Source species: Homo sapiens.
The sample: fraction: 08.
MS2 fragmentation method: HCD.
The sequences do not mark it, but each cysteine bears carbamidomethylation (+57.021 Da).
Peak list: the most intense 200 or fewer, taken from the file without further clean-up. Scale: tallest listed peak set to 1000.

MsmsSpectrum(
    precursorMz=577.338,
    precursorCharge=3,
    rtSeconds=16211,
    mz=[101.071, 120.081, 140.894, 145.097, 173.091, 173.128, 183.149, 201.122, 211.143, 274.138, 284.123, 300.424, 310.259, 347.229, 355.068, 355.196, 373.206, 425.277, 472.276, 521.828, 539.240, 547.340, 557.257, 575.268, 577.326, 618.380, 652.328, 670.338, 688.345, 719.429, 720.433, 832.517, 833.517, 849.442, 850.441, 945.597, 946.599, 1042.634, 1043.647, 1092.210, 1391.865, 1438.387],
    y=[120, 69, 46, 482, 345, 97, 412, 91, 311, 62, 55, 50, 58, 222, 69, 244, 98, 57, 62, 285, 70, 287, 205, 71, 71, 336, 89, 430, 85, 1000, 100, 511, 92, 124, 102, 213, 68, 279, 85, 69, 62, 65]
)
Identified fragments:
a2: 145.10
b2: 173.09
internal TV-CO: 173.13
internal LP-CO: 183.15
internal TV: 201.12
internal LP: 211.14
b3: 274.14
y3: 347.23
b4-H2O: 355.20
b4: 373.21
internal PLIT: 425.28
y10²⁺: 521.83
y5: 547.34
b6-H2O: 557.26
b6: 575.27
y6: 618.38
b7-H2O: 670.34
b7: 688.35
y7: 719.43
y7 isotope: 720.43
y8: 832.52
y8 isotope: 833.52
y9: 945.60
y9 isotope: 946.60
y10: 1042.63
Candidate: TATVDSLPLITASILSK
Confidence: 99%
Formula: C77H136N18O26; Monoisotopic mass: 1728.9873 Da; Matched intensity: 83%; Backbone bonds with an ion: 11 of 16; Protein match: Thymidine phosphorylase (TYMP, P19971); Taxon: Homo sapiens